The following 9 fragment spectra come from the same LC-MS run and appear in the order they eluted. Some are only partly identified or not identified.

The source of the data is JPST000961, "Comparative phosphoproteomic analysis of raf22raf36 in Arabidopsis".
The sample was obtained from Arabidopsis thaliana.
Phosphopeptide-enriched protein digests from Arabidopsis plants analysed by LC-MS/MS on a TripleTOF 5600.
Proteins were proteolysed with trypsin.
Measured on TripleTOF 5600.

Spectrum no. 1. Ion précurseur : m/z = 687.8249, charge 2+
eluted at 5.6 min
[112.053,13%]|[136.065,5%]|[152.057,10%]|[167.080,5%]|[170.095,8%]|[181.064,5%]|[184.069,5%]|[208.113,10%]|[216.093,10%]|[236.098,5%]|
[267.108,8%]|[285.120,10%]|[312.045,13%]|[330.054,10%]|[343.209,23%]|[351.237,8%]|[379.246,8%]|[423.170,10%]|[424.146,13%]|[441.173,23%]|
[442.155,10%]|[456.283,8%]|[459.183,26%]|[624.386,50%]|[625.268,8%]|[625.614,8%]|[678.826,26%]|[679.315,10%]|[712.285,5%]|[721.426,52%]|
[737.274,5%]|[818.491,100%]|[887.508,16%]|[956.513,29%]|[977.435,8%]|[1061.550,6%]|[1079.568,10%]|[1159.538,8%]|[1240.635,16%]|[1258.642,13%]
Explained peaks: 818.491 -> y8 | 721.426 -> y7 | 624.386 -> y6 | 459.183 -> b5-H3PO4 | 678.826 -> parent-H2O²⁺ | 343.209 -> y3 | 887.508 -> y9-H3PO4 | 679.315 -> parent-NH3²⁺ | 285.120 -> b3-H2O | 1159.538 -> y11
Peptide: QSSSS(ph)PPPALAPR (95%)
Modifications: phosphorylation on S5; Calculated monoisotopic mass: 1373.6340 Da; Precursor mass error: +0.9 ppm; Bonds covered: 5 of 12

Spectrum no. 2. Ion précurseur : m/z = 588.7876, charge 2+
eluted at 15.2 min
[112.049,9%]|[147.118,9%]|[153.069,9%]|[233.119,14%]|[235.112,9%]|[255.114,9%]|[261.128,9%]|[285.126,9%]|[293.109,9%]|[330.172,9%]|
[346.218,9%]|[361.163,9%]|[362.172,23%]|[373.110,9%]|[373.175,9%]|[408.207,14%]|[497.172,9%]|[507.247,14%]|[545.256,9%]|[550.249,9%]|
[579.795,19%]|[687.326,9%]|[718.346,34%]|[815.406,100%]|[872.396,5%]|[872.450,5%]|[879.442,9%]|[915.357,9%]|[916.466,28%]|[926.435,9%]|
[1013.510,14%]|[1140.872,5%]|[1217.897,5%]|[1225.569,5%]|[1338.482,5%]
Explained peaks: 815.406 -> y8 | 718.346 -> y7 | 916.466 -> y9 | 362.172 -> b3 | 579.795 -> parent-H2O²⁺ | 408.207 -> y8²⁺ | 1013.510 -> y10 | 261.128 -> b2
Peptide: YPTPPAVC(cam)SGK (90%)
Modifications: carbamidomethylation on C8; Calculated monoisotopic mass: 1175.5645 Da; Precursor mass error: -3.3 ppm; Bonds covered: 4 of 10; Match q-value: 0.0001

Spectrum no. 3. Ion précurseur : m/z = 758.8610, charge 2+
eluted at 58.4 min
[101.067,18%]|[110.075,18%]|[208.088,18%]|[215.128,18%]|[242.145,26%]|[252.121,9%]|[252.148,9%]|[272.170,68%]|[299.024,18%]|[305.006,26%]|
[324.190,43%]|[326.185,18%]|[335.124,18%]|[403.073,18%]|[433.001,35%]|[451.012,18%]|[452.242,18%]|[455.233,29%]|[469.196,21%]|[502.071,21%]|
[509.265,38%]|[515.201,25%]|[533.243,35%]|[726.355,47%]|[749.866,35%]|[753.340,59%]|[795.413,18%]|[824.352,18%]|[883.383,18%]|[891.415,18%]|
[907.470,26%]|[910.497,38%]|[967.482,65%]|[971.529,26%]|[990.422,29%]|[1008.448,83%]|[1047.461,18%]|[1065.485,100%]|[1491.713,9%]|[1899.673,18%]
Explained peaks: 1065.485 -> y10 | 1008.448 -> y9 | 272.170 -> y2 | 967.482 -> y10-H3PO4 | 753.340 -> y6 | 324.190 -> b3 | 509.265 -> b5 | 533.243 -> y10²⁺ | 749.866 -> parent-H2O²⁺ | 455.233 -> y4-H3PO4 | 990.422 -> y9-H2O | 452.242 -> b4 | 824.352 -> y7 | 1047.461 -> y10-H2O
Peptide: (pyro)-QVLQGPSATVNS(ph)PR (98%)
Modifications: cyclisation to pyroglutamate on the N-terminus and phosphorylation on S12; Calculated monoisotopic mass: 1515.7083 Da; Precursor mass error: -0.5 ppm; Bonds covered: 6 of 13

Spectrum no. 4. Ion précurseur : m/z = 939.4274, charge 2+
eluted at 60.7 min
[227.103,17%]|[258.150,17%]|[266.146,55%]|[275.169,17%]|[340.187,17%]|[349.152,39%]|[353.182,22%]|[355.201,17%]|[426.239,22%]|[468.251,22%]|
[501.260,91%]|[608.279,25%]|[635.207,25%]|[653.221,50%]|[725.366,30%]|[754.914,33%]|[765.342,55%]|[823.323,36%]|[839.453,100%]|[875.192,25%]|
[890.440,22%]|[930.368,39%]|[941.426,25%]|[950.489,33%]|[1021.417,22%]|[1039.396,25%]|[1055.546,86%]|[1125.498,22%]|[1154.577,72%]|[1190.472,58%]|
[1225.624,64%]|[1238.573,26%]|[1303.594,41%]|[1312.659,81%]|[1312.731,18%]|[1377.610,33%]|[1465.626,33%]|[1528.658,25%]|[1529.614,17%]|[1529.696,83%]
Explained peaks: 839.453 -> y7 | 501.260 -> y4 | 1055.546 -> y9 | 1312.659 -> y12 | 1225.624 -> y11 | 653.221 -> b6 | 823.323 -> b8 | 754.914 -> y14²⁺ | 950.489 -> y8-H2O | 1377.610 -> b13 | 1039.396 -> b10 | 635.207 -> b6-H2O | 941.426 -> b10-H3PO4 | 890.440 -> parent-H3PO4²⁺ | 227.103 -> int EP | 258.150 -> y2-NH3 | 275.169 -> y2 | 340.187 -> int LPE
Peptide: SDS(ph)PVSAVSEPQLPEQK (65%); S(ph)DSPVSAVSEPQLPEQK (25%)

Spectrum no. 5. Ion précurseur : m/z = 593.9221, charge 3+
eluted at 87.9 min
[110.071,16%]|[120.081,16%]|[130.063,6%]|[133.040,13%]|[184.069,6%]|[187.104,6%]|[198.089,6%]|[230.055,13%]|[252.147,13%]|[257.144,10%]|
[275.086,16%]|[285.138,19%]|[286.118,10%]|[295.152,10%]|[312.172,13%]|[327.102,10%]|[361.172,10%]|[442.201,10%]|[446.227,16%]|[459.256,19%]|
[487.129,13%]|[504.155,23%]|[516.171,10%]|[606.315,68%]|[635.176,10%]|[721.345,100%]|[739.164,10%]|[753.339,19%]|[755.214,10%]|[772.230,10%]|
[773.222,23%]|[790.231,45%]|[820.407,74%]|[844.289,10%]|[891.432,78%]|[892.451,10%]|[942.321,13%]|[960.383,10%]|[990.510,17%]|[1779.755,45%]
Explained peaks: 721.345 -> y5 | 891.432 -> y7 | 820.407 -> y6 | 606.315 -> y4 | 790.231 -> b7 | 773.222 -> b7-NH3 | 504.155 -> b4 | 753.339 -> y13²⁺ | 990.510 -> y8 | 110.071 -> Imm-H | 120.081 -> Imm-F | 275.086 -> b2 | 446.227 -> y7²⁺ | 312.172 -> y2 | 487.129 -> b4-NH3 | 942.321 -> b9-H2O | 295.152 -> y2-NH3 | 361.172 -> y5²⁺ | 772.230 -> b7-H2O
Peptide: C(cam)NNDNGDVAVDFFHR (99%)
Modifications: carbamidomethylation on C1; Calculated monoisotopic mass: 1778.7431 Da; Precursor mass error: +0.8 ppm; Bonds covered: 8 of 14; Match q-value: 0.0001

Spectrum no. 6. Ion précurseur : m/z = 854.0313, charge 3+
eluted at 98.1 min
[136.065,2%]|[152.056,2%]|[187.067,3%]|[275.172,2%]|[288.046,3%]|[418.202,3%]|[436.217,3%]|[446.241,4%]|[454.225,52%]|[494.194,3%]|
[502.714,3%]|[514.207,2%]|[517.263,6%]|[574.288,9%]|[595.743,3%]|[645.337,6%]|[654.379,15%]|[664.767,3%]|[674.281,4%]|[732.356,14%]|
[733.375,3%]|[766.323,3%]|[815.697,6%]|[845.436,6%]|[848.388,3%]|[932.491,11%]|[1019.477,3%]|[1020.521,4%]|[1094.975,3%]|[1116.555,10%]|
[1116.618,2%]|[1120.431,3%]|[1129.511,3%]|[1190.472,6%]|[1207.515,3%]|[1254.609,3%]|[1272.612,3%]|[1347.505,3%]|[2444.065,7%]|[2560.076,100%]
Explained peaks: 2560.076 -> parent | 732.356 -> y9 | 932.491 -> y11 | 1116.555 -> y13 | 574.288 -> y7 | 517.263 -> y6 | 1190.472 -> b13 | 645.337 -> y8 | 845.436 -> y10 | 446.241 -> y5 | 595.743 -> b13²⁺ | 766.323 -> b9 | 1094.975 -> y23²⁺ | 1272.612 -> y15-H3PO4 | 275.172 -> y3
Peptide: GEGGAAADHHSEASS(ph)PSSLSAGAGNGAK (75%); GEGGAAADHHSEAS(ph)SPSSLSAGAGNGAK (10%)
Source protein: Regulator of nonsense transcripts 1 homolog (UPF1, Q9FJR0); Location: 62-89

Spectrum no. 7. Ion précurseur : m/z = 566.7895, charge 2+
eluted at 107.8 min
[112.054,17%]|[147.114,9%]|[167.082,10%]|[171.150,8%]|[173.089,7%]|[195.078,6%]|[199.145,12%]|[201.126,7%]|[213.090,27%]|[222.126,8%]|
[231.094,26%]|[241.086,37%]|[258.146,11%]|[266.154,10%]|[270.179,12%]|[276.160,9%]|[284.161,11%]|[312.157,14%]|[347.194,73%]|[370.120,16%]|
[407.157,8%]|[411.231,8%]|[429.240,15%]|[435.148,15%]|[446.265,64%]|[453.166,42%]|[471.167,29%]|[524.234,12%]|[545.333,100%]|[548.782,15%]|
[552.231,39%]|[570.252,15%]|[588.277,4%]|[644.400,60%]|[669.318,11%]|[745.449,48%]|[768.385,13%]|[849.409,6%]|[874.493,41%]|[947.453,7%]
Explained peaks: 545.333 -> y5 | 347.194 -> y3 | 446.265 -> y4 | 644.400 -> y6 | 745.449 -> y7 | 874.493 -> y8 | 241.086 -> b2-H2O | 471.167 -> b4-H2O | 570.252 -> b5-H2O | 429.240 -> y4-NH3 | 768.385 -> b7-H2O | 199.145 -> int VV | 669.318 -> b6-H2O | 258.146 -> y2-H2O | 276.160 -> y2 | 147.114 -> y1 | 171.150 -> int VV-CO | 201.126 -> int TV
Peptide: EEETVVVAEK (99%)
Modifications: none; Calculated monoisotopic mass: 1131.5659 Da; Precursor mass error: -1.3 ppm; Bonds covered: 8 of 9; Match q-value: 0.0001

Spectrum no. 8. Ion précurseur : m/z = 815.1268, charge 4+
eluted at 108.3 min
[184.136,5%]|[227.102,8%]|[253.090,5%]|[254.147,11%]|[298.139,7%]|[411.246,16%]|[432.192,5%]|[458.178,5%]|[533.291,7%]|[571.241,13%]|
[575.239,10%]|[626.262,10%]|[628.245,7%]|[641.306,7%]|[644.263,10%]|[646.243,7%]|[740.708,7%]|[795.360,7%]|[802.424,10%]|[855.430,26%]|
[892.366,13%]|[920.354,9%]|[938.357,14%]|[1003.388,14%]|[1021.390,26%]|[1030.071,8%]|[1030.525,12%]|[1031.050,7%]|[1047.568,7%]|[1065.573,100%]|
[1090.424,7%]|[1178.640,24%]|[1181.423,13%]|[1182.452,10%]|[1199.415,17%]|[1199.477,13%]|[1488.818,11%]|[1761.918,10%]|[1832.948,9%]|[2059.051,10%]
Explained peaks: 1065.573 -> y9 | 855.430 -> y7 | 1021.390 -> b9-H2O | 1178.640 -> y10 | 411.246 -> y3 | 938.357 -> b8 | 1181.423 -> b10-H2O | 1488.818 -> y14 | 644.263 -> b6-H3PO4 | 2059.051 -> y20 | 802.424 -> y15²⁺ | 1761.918 -> y17 | 575.239 -> b5 | 920.354 -> b8-H2O | 1832.948 -> y18 | 227.102 -> int PE | 298.139 -> int PEA | 1047.568 -> y9-H2O | 533.291 -> y9²⁺ | 641.306 -> y5
Peptide: ESDRSS(ph)PVTC(cam)PEASADGPGVLPITIDDHVR (85%)
Modifications: phosphorylation on S6 and carbamidomethylation on C10; Calculated monoisotopic mass: 3256.4708 Da; Precursor mass error: +2.3 ppm; Bonds covered: 12 of 29; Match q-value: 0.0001

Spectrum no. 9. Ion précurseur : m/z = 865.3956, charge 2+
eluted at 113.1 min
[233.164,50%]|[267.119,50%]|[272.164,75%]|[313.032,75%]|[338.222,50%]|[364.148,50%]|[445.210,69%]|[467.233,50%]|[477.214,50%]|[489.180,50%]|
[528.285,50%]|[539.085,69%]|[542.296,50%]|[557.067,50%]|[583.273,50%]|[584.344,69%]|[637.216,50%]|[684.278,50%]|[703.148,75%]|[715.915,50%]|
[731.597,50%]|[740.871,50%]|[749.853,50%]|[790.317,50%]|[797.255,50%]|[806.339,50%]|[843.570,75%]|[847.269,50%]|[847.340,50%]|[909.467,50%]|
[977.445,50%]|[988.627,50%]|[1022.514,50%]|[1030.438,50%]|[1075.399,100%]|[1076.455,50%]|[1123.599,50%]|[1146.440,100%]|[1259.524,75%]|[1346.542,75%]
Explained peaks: 1075.399 -> y9 | 1146.440 -> y10 | 1259.524 -> y11 | 1346.542 -> y12 | 584.344 -> b7 | 684.278 -> y6 | 977.445 -> y9-H3PO4
Peptide: VGGGLSLAFEDASSS(ph)PR (75%); VGGGLSLAFEDASS(ph)SPR (10%); VGGGLSLAFEDAS(ph)SSPR (5%)